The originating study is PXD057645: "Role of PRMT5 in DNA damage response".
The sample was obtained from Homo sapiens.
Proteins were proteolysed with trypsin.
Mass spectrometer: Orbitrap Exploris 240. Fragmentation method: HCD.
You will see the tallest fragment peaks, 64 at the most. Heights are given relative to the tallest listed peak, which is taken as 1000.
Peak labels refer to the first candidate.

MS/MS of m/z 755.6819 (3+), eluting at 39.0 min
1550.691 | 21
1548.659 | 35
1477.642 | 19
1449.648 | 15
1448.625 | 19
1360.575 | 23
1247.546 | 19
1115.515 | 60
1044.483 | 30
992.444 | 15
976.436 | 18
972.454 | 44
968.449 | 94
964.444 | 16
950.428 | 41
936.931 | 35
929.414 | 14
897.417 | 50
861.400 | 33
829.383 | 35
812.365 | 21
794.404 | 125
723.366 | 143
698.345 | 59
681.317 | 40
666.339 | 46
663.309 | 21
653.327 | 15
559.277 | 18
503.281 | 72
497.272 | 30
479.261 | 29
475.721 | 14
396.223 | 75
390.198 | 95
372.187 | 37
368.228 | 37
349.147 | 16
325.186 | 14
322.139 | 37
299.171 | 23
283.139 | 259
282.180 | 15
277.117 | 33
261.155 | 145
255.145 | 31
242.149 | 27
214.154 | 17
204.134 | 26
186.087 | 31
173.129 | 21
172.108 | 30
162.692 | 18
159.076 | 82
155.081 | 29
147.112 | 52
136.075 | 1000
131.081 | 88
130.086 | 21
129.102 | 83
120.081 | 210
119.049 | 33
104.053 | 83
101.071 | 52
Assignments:
| m/z | ion |
|---|---|
| 147.112 | y(1) +K |
| 204.134 | y(2) +G |
| 261.155 | y(3) +G |
| 131.081 | y(3)(2+) |
| 390.198 | y(4) +E |
| 503.281 | y(5) +L |
| 666.339 | y(6) +Y |
| 723.366 | y(7) +G |
| 794.404 | y(8) +A |
| 968.449 | y(9) +C[+71.0371] |
| 1115.515 | y(10) +F |
| 972.454 | y(18)(2+) |
| 159.076 | b(2) +SA |
| 322.139 | b(3) +Y |
| 129.102 | y(1)-18 |
| 130.086 | y(1)-17 |
| 372.187 | y(4)-18 |
| 475.721 | y(9)-18(2+) |
| 155.081 | int(PG) |
| 186.087 | int(GQ) |
| 214.154 | int(QI-28) |
| 242.149 | int(QI) |
| 283.139 | int(PGQ) |
| 299.171 | int(GQI) |
| 396.223 | int(PGQI) |
| 497.272 | int(PGQIT) |
| 101.071 | imm Q |
| 104.053 | imm M |
| 120.081 | imm F |
| 136.075 | imm Y |
Best hit: SAYPGQITSNMFC[+71.0371]AGYLEGGK (70%)
Observed mass: 2264.024 Da